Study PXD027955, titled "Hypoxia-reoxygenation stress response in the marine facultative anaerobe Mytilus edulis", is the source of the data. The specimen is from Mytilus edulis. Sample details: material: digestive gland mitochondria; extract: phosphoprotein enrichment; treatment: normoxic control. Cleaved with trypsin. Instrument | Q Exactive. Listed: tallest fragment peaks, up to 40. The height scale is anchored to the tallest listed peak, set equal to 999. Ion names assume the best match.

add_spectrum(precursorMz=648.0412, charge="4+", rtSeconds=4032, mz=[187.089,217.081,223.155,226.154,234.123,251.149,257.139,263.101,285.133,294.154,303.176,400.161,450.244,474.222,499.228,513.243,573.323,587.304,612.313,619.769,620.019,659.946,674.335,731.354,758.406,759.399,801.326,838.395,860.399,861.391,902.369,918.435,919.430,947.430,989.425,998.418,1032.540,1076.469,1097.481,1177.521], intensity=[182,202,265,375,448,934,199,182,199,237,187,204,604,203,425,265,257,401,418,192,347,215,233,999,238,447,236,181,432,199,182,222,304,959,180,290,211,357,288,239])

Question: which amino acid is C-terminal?
R, that is, arginine.

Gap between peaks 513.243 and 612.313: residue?
The separation is 99.070, consistent with valine (V) at residue mass 99.068.

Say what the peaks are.
303.176 = y2 +QR; 450.244 = y3 +F; 587.304 = y4 +H; 294.154 = y4^2; 674.335 = y5 +S; 731.354 = y6 +G; 860.399 = y7 +E; 947.430 = y8 +S; 474.222 = y8^2; 1076.469 = y9 +E; 1177.521 = y10 +T; 989.425 = y17^2; 659.946 = y17^3; 619.769 = y21^4; 251.149 = b2 +IH; 513.243 = b4 +FD; 612.313 = b5 +V; 223.155 = a2; 217.081 = DT internal; 226.154 = PK internal; 257.139 = HF-CO internal; 263.101 = FD internal; 285.133 = HF internal; 400.161 = HFD internal; 499.228 = HFDV internal; 620.019 = y21^4+i

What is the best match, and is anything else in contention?
IHFDVPKEDDTDTESEGSHFQR [99%]